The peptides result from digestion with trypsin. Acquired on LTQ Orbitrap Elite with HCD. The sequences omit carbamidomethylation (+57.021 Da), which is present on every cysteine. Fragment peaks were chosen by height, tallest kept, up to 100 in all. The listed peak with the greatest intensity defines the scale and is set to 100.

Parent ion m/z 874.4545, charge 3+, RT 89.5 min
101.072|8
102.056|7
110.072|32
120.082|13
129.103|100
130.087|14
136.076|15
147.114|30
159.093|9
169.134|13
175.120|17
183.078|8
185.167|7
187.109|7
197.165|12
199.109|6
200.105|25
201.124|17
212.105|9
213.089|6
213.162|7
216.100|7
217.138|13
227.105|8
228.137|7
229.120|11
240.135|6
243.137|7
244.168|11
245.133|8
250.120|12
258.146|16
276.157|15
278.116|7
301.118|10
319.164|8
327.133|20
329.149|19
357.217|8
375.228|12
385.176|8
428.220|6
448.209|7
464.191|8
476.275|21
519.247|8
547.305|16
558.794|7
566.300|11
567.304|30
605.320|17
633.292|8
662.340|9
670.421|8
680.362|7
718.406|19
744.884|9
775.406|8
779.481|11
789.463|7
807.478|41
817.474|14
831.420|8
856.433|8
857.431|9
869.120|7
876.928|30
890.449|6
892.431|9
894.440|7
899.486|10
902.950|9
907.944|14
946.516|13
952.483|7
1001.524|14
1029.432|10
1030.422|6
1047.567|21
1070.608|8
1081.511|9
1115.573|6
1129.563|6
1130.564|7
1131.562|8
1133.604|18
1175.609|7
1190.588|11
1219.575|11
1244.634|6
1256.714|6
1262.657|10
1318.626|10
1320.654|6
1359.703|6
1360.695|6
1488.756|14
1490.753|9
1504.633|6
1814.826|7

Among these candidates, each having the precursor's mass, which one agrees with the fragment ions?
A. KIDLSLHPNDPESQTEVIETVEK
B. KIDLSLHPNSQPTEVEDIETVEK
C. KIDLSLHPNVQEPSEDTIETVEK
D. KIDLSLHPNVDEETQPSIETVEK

Choice A (KIDLSLHPNDPESQTEVIETVEK). b and y ions matched in the spectrum: 23 for A, 12 for B, 12 for C and 14 for D.

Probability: 99%
What each peak is:
y1	147.114
y2	276.157
y3	375.228
y4	476.275
y5	605.320
y6	718.406
y7	817.474
y8	946.516
y9	1047.567
y11	1262.657
y13	1488.756
y13^2+	744.884
y16^2+	907.944
y21^2+	1190.588
b3	357.217
b6	670.421
b7	807.478
b10	1133.604
b10^2+	567.304
b12	1359.703
b12^2+	680.362
b16^2+	902.950
b17^2+	952.483
y1-H2O	129.103
y1-NH3	130.087
y2-H2O	258.146
y11-H2O	1244.634
b7-H2O	789.463
b10-NH3^2+	558.794
b16-NH3^2+	894.440
a7	779.481
int(PND)	327.133
int(HPND)	464.191
Q immonium	101.072
E immonium	102.056
H immonium	110.072
b12 isotope	1360.695